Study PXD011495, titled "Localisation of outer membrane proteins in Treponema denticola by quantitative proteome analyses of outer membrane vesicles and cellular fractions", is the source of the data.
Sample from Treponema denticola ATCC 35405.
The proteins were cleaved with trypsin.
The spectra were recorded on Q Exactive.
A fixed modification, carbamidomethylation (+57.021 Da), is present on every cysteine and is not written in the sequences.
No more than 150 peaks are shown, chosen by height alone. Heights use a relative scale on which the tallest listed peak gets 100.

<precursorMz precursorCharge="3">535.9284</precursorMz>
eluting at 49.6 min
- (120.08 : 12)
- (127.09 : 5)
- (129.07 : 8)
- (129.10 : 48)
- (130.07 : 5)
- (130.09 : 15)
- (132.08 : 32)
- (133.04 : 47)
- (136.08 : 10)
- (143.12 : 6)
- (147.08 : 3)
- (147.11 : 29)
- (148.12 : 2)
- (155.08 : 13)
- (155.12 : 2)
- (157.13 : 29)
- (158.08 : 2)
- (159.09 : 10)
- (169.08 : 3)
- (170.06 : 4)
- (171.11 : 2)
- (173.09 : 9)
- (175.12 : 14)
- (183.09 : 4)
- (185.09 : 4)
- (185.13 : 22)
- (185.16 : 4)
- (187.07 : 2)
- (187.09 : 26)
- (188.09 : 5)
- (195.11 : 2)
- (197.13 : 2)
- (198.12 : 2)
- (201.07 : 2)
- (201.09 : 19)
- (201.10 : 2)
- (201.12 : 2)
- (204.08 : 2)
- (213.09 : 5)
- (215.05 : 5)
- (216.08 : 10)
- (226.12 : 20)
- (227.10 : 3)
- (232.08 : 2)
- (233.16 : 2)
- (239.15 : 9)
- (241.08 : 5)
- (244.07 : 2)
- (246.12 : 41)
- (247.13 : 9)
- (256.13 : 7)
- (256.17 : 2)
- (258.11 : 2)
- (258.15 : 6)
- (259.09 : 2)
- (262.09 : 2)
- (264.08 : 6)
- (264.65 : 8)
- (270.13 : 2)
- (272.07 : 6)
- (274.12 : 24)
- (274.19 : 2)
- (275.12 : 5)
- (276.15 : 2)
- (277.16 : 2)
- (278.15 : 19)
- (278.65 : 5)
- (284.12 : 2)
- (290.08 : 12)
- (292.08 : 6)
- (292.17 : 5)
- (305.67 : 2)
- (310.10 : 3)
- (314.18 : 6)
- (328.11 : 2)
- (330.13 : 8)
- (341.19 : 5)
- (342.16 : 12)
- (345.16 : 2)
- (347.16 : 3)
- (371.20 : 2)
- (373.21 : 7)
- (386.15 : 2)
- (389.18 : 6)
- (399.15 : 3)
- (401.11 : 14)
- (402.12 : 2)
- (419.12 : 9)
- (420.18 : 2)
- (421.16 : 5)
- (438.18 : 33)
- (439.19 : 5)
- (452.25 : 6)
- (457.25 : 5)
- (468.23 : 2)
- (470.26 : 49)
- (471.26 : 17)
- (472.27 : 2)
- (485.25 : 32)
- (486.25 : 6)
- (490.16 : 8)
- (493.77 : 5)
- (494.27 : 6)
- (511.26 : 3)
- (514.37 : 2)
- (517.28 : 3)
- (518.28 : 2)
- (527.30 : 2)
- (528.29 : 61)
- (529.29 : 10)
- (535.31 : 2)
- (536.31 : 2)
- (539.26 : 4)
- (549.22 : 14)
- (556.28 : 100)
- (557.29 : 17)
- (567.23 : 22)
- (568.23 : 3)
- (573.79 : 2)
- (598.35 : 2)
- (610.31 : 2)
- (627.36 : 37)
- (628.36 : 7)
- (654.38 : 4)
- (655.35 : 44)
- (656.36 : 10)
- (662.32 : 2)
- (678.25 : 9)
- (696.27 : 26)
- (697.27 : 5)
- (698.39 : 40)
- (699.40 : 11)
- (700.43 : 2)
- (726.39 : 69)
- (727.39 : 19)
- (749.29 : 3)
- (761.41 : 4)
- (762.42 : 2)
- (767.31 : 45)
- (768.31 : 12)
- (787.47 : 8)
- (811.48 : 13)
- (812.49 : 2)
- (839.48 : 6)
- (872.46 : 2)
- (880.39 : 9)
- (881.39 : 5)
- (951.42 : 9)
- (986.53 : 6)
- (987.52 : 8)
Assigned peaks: 147.11 [y1 +K], 278.15 [y2 +M], 438.18 [y3 +C], 567.23 [y4 +E], 696.27 [y5 +E], 767.31 [y6 +A], 880.39 [y7 +L], 951.42 [y8 +A], 256.17 [b2 +VR], 371.20 [b3 +D], 485.25 [b4 +N], 556.28 [b5 +A], 278.65 [b5(2+)], 655.35 [b6 +V], 726.39 [b7 +A], 839.48 [b8 +L], 129.10 [y1-H2O], 130.09 [y1-NH3], 420.18 [y3-H2O], 421.16 [y3-NH3], 549.22 [y4-H2O], 678.25 [y5-H2O], 749.29 [y6-H2O], 239.15 [b2-NH3], 120.08 [b2-NH3(2+)], 539.26 [b5-NH3], 270.13 [b5-NH3(2+)], 457.25 [a4], 528.29 [a5], 627.36 [a6], 698.39 [a7], 811.48 [a8], 330.13 [internal-AEE], 401.11 [internal-EEC-H2O], 419.12 [internal-EEC], 490.16 [internal-AEEC], 133.04 [imm C(cam)], 148.12 [y1+i], 402.12 [internal-EEC-H2O+i], 439.19 [y3+i], 486.25 [b4+i], 529.29 [a5+i], 557.29 [b5+i], 568.23 [y4+i], 628.36 [a6+i], 656.36 [b6+i], 697.27 [y5+i], 699.40 [a7+i], 727.39 [b7+i], 768.31 [y6+i], 881.39 [y7+i]
Matches:
#1 VRDNAVALAEECMK - firm
Modifications: only the fixed ones | Elemental formula: C65H112N20O23S2 | Monoisotopic mass: 1604.7651 Da | Mass error: -1.1 ppm | Matched intensity: 58% | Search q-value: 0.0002 | Source protein: Serine hydroxymethyltransferase (glyA, Q73JA7) | Species: Treponema denticola | Precursor neutral mass: 1604.763 Da | Stretches of unproven order: V1-R2